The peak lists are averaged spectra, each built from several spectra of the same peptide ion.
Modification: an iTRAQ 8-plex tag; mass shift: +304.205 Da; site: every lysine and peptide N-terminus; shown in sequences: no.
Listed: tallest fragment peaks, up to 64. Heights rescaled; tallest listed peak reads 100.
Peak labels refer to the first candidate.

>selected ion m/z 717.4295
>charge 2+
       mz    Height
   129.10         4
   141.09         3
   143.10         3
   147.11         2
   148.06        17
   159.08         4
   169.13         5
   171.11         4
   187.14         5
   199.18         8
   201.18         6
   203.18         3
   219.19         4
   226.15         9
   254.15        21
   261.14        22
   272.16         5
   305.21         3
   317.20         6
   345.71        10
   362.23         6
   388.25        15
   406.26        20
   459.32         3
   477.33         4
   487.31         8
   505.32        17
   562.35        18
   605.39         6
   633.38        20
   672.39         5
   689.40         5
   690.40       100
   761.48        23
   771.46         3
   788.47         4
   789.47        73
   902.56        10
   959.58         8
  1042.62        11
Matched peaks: 148.06 [y1+], 159.08 [internal-GT], 171.11 [internal-IG], 254.15 [internal-IGT-H2O], 261.14 [y2+], 272.16 [internal-IGT], 305.21 [whole tag], 406.26 [b1+], 477.33 [a2+], 487.31 [b2-H2O+], 505.32 [b2+], 562.35 [b3+], 605.39 [a4+], 633.38 [b4+], 672.39 [b5-H2O+], 690.40 [b5+], 761.48 [a6+], 771.46 [b6-H2O+], 789.47 [b6+], 902.56 [b7+], 959.58 [b8+], 1042.62 [b9-H2O+]
Likeliest peptide: TVGAGVIGTILE, probability 99%
Mods: only the fixed ones
Formula: C57[13C]7H112N15[15N]O20
Source protein: Elongation factor Tu, chloroplastic (TUFA, P17745)

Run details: Sample species: Arabidopsis thaliana. Tandem mass spectra were obtained by HCD.